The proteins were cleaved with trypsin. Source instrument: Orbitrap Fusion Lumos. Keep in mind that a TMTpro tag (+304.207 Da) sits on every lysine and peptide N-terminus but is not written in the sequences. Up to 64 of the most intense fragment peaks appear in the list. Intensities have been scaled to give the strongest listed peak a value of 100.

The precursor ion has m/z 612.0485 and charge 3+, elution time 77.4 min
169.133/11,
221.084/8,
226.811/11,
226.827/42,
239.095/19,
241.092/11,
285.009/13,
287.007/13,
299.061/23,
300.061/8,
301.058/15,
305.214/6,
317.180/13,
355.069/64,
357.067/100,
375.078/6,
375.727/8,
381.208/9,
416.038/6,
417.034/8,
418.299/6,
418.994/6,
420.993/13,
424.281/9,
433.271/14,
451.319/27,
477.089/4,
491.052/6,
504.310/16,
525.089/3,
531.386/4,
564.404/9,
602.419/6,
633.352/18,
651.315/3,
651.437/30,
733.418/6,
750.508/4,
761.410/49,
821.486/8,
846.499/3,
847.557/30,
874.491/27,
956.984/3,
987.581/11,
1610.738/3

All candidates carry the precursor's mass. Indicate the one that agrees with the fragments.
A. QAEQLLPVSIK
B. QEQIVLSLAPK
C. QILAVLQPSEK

Option A, QAEQLLPVSIK. Number of matched b and y ions: 12 for A, 2 for B and 2 for C.

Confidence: 99%
Peaks accounted for: {"y1": 451.319, "y2": 564.404, "y3": 651.437, "y4": 750.508, "y5": 847.557, "y5^2+": 424.281, "b1": 433.271, "b2": 504.310, "b3": 633.352, "b4": 761.410, "b5": 874.491, "b6": 987.581, "a4": 733.418, "a5": 846.499, "tag ion": 305.214}